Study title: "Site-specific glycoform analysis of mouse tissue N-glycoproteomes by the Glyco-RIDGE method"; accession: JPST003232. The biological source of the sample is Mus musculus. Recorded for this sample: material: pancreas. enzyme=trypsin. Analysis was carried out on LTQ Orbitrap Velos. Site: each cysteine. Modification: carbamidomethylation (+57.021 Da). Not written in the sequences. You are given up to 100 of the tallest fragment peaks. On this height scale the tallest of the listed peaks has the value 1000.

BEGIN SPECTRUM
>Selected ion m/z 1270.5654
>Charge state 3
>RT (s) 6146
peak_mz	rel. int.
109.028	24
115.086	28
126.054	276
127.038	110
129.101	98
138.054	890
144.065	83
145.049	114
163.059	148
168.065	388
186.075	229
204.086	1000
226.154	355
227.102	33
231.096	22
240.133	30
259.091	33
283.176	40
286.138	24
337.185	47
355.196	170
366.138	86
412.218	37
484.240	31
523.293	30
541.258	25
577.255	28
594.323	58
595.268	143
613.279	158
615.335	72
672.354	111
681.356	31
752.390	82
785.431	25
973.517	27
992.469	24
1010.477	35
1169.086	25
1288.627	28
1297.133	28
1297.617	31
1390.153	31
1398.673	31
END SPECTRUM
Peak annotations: y_5 615.335, y_6 672.354, y_7 785.431, y_9 973.517, b_2 259.091, b_4 484.240, b_5 613.279, b_10 1010.477, b_5-H2O 595.268, b_10-H2O 992.469, a_2 231.096, oxonium HexNAc fragment 138.054, oxonium HexNAc fragment 144.065, oxonium HexNAc-2H2O 168.065, oxonium HexNAc-H2O 186.075, oxonium HexNAc 204.086, oxonium HexHexNAc 366.138, Y0²⁺ 1297.133, Y1²⁺ 1398.673, int PK 226.154, int EP 227.102, int PAA 240.133, int GPK 283.176, int EPK-H2O 337.185, int EPK 355.196, int GPKE 412.218, int PKEPAA 594.323
Best match: EEPKEPAASAPEAQAN[+1216.4229]STLGPKEEL
How sure: very likely
Modifications: an N-glycan of composition HexNAc2Hex5 on N16 | Chemical formula: C156H253N31O78 | Error: -1.0 ppm | Intensity explained: 79% | Protein match: Protein disulfide-isomerase A2 (Pdia2, D3Z6P0) | Organism: Mus musculus | Order taken from the database: P3-K4, P6-A10, P11-N16, S17-T18, P21-L25